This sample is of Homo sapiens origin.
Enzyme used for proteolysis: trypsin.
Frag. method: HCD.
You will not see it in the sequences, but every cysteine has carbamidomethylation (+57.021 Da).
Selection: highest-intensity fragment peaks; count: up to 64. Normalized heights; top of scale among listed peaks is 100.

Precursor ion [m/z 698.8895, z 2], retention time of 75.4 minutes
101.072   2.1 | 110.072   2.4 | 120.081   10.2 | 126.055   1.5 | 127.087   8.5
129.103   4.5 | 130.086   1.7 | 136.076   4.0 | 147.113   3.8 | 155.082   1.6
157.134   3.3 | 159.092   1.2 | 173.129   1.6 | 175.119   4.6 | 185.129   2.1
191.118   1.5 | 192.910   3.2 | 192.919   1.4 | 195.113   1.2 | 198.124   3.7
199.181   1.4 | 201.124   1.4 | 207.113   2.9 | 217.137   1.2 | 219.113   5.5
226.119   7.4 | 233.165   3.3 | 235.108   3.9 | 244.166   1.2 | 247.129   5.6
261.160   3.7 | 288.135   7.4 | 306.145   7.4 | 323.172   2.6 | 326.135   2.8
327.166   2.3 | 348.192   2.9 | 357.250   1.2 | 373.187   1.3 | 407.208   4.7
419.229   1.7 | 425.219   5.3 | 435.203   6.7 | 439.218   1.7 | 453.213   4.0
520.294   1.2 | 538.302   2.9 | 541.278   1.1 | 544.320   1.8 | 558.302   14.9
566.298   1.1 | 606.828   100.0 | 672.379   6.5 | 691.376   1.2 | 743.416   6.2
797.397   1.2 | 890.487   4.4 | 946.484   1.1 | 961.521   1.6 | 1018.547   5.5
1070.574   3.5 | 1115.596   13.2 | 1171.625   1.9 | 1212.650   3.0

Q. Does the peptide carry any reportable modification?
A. The answer is no.

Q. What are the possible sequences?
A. ALPPGAFAGAGALQR
Confidence in the match: 0.99

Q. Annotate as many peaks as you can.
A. 101.07 (Q immonium), 120.08 (F immonium), 127.09 (internal PG-CO), 155.08 (internal PG), 157.13 (a2), 175.12 (y1), 185.13 (b2), 191.12 (internal AF-CO), 195.11 (internal PP), 219.11 (internal AF), 226.12 (internal PGA), 323.17 (internal PPGA), 373.19 (internal PGAF), 541.28 (internal PPGAFA), 544.32 (y5), 558.30 (y12++), 606.83 (y13++), 672.38 (y7), 743.42 (y8), 890.49 (y9), 961.52 (y10), 1018.55 (y11), 1115.60 (y12), 1212.65 (y13)

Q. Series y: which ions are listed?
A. y1, y5, y7, y8, y9, y10, y11, y12 and y13.